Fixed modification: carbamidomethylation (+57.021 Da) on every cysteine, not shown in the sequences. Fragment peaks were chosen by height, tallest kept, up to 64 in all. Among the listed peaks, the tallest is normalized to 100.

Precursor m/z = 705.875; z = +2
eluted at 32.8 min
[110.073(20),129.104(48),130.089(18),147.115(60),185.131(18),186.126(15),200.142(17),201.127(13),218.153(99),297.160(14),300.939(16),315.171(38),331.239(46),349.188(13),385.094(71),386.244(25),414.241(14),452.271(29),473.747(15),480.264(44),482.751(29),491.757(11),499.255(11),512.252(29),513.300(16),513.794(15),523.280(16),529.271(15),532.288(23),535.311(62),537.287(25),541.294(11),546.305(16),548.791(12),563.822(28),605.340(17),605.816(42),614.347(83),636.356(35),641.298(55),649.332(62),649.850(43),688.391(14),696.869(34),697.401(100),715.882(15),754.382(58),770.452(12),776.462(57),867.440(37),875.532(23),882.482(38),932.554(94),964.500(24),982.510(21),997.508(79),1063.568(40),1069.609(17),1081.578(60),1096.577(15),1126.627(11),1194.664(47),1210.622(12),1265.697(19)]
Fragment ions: 349.19 = y3 +SSR, 512.25 = y4 +Y, 641.30 = y5 +E, 754.38 = y6 +I, 882.48 = y7 +K, 997.51 = y8 +D, 499.26 = y8(2+), 1096.58 = y9 +V, 548.79 = y9(2+), 1210.62 = y10 +N, 605.82 = y10(2+), 649.33 = y11(2+) +S, 201.13 = b2 +LS, 315.17 = b3 +N, 414.24 = b4 +V, 529.27 = b5 +D, 770.45 = b7 +KI, 297.16 = b3-H2O, 386.24 = a4, 696.87 = parent-H2O(2+)
Hits: {"LSNVDKIEYSSR": 0.99}
PTMs: none
Bonds covered: 9 of 11
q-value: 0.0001
Observed mass: 1409.735 Da
Order taken from the database: S10-R12
Likely interfering peptide: LATGHGVGTTSVIAK [z=2] - 147.12 = y1, 185.13 = b2, 218.15 = y2, 331.24 = y3, 480.26 = b5, 537.29 = b6, 636.36 = b7, 776.46 = y8, 875.53 = y9, 932.55 = y10, 982.51 = b11, 1069.61 = y11, 1081.58 = b12, 1194.66 = b13, 1265.70 = b14

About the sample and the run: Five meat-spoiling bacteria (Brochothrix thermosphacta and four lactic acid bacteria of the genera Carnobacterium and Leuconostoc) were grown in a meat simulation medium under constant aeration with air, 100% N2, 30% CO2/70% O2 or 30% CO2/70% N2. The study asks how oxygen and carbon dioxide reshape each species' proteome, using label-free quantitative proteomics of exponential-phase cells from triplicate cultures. Sample conditions: material: bacterial cells; medium: meat simulation medium; time: exponential growth phase. Digestion protease: trypsin. Which instrument and fragmentation? Q Exactive HF-X and HCD.